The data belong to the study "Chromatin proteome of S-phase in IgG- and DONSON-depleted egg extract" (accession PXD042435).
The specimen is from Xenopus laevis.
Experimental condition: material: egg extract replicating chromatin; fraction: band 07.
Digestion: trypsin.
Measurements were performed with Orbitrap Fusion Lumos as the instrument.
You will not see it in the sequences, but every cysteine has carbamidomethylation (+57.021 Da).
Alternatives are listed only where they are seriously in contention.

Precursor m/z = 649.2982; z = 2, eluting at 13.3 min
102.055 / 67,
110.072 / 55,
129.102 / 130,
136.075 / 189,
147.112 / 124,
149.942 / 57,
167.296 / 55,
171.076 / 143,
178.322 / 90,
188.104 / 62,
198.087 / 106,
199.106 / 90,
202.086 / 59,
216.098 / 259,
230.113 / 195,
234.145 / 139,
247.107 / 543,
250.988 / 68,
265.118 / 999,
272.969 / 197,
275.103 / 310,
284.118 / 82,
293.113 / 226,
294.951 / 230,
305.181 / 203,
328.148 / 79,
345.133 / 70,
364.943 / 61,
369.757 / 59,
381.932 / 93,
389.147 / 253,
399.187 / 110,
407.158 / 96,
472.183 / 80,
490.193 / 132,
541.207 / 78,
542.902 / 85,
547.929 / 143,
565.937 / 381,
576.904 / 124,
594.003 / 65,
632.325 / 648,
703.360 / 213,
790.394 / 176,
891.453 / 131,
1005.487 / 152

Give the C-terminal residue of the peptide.
Lysine [K].

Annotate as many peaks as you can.
147.112 [y1], 234.145 [y2], 305.181 [y3], 632.325 [y6], 703.360 [y7], 790.394 [y8], 891.453 [y9], 1005.487 [y10], 293.113 [b2], 407.158 [b3], 129.102 [y1-H2O], 275.103 [b2-H2O], 389.147 [b3-H2O], 490.193 [b4-H2O], 102.055 [a1], 265.118 [a2], 188.104 [int NT-CO], 198.087 [int NT-H2O], 199.106 [int PT], 216.098 [int NT], 328.148 [int PTE], 399.187 [int APTE], 136.075 [imm Y]

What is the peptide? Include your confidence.
EYNTSAPTEASK, probability 99%

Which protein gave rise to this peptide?
FACT complex subunit SSRP1 (ssrp1, Q9W602), residues 607 to 618; number of other genes with the same peptide: 1.